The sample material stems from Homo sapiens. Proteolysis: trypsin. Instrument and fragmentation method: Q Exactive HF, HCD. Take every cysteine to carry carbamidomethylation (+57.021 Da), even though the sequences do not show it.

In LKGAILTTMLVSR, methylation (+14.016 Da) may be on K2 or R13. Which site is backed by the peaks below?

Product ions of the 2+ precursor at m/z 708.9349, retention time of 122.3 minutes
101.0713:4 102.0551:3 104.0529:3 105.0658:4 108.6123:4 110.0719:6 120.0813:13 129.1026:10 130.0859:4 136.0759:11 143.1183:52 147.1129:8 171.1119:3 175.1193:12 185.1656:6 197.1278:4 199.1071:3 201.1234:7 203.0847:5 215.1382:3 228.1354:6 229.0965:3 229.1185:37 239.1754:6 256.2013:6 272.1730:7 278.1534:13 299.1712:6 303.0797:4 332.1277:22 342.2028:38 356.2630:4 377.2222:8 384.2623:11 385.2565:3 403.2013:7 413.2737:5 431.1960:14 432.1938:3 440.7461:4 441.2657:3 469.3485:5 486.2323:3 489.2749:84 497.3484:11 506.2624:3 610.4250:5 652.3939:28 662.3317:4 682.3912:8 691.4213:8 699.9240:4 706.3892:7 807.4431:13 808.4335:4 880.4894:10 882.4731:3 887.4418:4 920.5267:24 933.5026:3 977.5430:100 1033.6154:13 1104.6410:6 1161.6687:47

For y(7) at 807.4431, y(8) at 920.5267 and y(11) at 1161.6687, K2 gives a match and placement on R13 gives none. It sits on K2: LK(+14.02)GAILTTMLVSR.

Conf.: 90%
Matched peaks: 104.05 = immonium M | 175.12 = y(1) | 239.18 = b(2)-NH3 | 256.20 = b(2) | 384.26 = b(4) | 469.35 = a(5) | 497.35 = b(5) | 610.43 = b(6) | 652.39 = y(12) 2+ | 699.92 = p-H2O 2+ | 706.39 = y(6) | 807.44 = y(7) | 920.53 = y(8) | 1033.62 = y(9) | 1104.64 = y(10) | 1161.67 = y(11)